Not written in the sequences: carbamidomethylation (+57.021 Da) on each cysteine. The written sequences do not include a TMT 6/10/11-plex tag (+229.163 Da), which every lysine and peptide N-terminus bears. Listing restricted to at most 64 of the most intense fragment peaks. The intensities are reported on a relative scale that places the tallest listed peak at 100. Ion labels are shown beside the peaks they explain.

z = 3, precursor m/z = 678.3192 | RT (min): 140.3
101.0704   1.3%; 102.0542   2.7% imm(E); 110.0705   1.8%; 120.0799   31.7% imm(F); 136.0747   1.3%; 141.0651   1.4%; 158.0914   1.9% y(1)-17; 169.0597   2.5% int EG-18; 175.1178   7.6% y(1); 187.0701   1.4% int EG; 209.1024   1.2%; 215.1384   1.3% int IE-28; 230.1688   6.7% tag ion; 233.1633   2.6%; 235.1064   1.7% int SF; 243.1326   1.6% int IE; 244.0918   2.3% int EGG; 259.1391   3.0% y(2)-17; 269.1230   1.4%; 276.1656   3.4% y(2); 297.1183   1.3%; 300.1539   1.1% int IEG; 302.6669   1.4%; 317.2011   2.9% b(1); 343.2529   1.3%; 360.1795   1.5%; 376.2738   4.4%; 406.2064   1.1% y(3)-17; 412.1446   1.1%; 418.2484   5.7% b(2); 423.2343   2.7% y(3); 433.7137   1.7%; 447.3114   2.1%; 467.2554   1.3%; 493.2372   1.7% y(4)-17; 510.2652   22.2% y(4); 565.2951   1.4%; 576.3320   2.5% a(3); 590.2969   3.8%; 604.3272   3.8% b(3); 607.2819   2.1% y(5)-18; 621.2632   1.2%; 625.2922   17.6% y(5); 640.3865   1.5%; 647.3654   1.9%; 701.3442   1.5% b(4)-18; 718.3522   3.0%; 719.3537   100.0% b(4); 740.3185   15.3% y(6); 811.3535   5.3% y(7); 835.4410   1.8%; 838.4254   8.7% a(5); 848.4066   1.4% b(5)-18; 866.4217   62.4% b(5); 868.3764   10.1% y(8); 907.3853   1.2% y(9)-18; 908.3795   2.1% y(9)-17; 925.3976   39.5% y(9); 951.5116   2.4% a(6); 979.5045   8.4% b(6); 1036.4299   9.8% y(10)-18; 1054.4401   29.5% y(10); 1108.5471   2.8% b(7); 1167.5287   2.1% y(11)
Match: STWDFIEGGADDSFTR
Reliability: 0.99
Other candidates: none
Mods: only the fixed ones | Theoretical neutral mass: 2031.9377 Da | Mass error: -0.9 ppm | Matched intensity: 91% | Cleavages seen: 15 of 15 | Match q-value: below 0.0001 | Protein match: FMN hydroxy acid dehydrogenase domain-containing protein (HAO2, A0ABI8A0E3) | Neutral mass: 2031.936 Da

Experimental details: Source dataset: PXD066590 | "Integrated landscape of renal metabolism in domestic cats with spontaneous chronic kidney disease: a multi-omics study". The specimen is from Felis catus. The sample: material: kidney cortex. Digested with trypsin. MS/MS acquired on Orbitrap Fusion Lumos.